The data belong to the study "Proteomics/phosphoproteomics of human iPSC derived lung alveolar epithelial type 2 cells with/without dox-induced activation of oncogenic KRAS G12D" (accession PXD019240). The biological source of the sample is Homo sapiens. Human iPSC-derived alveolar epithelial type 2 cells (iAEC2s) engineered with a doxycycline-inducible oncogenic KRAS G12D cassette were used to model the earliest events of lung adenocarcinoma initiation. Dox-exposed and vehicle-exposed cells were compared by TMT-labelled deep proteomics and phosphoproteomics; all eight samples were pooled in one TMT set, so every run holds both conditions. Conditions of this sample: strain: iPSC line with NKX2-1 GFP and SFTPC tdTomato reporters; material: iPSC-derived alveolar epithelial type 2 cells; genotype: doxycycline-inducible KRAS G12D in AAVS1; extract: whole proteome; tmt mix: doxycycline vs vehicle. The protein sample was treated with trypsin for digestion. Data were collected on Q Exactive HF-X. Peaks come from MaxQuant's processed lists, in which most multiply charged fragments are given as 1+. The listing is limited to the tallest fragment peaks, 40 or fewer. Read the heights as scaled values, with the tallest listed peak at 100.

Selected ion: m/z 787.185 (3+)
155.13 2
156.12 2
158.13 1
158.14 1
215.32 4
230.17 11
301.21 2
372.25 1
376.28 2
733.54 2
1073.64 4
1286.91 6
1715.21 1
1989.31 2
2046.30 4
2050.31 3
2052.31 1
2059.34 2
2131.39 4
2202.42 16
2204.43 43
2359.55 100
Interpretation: (+229.16)-AASGEAK(+229.16)PK(+229.16)VK(+229.16)K(+229.16) (confidence 90%)
Molecular formula: C93[13C]20H196N21[15N]5O26
Share of listed intensity explained: 61%
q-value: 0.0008
Organism: Homo sapiens
Stretches of unproven order: S3-E5, A6-K7, P8-V10
Peak identities:
ion	m/z
cleaved tag	230.17
b1	301.21
b2	372.25
y1	376.28
y2	733.54
b7	1073.64
y5	1286.91
y7	1715.21
y11	2059.34
prec	2359.55